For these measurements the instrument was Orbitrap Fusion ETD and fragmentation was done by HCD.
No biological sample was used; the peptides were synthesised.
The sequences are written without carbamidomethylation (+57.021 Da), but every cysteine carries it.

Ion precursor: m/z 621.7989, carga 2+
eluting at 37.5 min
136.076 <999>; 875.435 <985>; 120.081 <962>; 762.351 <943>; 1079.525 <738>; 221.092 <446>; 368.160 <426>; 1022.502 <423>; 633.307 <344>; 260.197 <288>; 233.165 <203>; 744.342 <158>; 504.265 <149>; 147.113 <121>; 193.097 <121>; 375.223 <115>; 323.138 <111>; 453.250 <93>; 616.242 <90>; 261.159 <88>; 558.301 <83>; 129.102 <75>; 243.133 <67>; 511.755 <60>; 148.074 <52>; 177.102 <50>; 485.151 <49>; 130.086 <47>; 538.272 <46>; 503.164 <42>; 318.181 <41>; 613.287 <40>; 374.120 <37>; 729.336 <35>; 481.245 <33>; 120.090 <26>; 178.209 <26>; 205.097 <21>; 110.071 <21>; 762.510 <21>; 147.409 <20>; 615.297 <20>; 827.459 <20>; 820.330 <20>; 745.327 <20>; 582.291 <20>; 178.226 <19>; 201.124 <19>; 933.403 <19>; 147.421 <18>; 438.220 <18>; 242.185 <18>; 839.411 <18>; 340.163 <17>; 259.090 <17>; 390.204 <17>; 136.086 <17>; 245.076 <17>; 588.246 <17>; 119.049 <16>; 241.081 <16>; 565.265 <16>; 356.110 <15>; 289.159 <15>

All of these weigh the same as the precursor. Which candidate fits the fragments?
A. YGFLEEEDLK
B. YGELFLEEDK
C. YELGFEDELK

A. b and y ions matched to peaks: 14 for A, 6 for B and 5 for C.

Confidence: 0.99
Fragment ions:
136.076,immonium Y
875.435,y7
120.081,immonium F
762.351,y6
1079.525,y9
221.092,b2
368.160,b3
1022.502,y8
633.307,y5
260.197,y2
233.165,int(FL-CO)
744.342,y6-H2O
504.265,y4
147.113,y1
193.097,a2
375.223,y3
453.250,a4
261.159,int(FL)
129.102,y1-H2O
243.133,int(LE)
511.755,y8^2
177.102,int(GF-CO)
130.086,y1-NH3
503.164,int(EEED)
318.181,int(GFL)
613.287,p-NH3^2
374.120,int(EED)
481.245,b4
205.097,int(GF)
615.297,y5-H2O
745.327,y6-NH3
438.220,y7^2
242.185,y2-H2O
340.163,a3
259.090,int(EE)
390.204,int(FLE)
245.076,int(ED)
241.081,int(EE-H2O)
356.110,int(EED-H2O)